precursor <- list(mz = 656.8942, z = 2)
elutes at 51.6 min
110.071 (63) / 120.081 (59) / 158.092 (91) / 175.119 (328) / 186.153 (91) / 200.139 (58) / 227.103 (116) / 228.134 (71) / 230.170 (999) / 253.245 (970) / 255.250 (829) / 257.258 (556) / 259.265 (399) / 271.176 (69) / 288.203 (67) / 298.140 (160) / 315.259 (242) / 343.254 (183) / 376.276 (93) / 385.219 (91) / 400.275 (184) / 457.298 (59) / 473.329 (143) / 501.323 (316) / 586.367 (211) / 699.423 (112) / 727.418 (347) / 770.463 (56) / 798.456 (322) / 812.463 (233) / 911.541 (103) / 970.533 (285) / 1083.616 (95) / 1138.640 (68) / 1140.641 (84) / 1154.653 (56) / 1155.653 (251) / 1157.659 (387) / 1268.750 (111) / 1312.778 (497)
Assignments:
158.092  y1-NH3+
175.119  y1+
230.170  intact tag
271.176  y2-NH3+
288.203  y2+
298.140  PEA internal
315.259  a1+
343.254  b1+
385.219  y3-NH3+
400.275  b2+
473.329  a3+
501.323  b3+
586.367  y5+
699.423  a5+
727.418  b5+
770.463  a6+
798.456  b6+
812.463  y7+
911.541  b7+
970.533  y9+
1312.778  precursor+
Peptide matches:
1) [TMT6plex]-IGTPEALNLR: 99%
Molecular formula: C55[13C]4H102N15[15N]O17; Error: +1.9 ppm; Intensity explained: 53%; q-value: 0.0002; From protein: Transaldolase (KIW84_036279, A0A9D5B6T3); Precursor neutral mass: 1311.774 Da; Order taken from the database: P4-E5

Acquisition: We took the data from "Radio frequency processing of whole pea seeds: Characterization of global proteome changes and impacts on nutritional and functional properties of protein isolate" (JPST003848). This sample is of Lathyrus oleraceus subsp. oleraceus origin. Sample conditions: material: seed protein isolate. The peptides result from digestion with trypsin. Spectra from Q Exactive.